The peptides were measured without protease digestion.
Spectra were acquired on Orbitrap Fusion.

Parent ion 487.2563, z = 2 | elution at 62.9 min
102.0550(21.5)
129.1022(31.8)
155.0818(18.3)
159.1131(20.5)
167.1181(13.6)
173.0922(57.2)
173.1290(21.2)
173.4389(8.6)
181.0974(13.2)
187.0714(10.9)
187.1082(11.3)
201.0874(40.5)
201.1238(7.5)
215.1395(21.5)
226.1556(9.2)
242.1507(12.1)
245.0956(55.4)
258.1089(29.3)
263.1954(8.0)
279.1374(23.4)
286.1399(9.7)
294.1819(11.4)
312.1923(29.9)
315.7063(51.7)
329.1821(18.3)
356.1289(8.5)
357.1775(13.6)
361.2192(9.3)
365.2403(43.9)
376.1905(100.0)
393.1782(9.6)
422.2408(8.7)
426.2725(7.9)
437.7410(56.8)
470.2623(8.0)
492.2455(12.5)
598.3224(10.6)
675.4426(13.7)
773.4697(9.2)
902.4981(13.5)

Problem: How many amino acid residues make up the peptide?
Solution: Its length is 9 residues.

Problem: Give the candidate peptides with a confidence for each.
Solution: AEGVLQPM[Oxidation]I
Confidence: very strong, 99%

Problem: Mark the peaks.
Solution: y2 (279.14), y3 (376.19), b2 (201.09), b3 (258.11), b4 (357.18), b5 (470.26), b6 (598.32), y2-64 (215.14), y3-64 (312.19), a2 (173.09), a4 (329.18), EGV internal (286.14), immonium E (102.06)

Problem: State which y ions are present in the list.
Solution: y2 and y3.

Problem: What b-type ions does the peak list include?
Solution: b2, b3, b4, b5 and b6.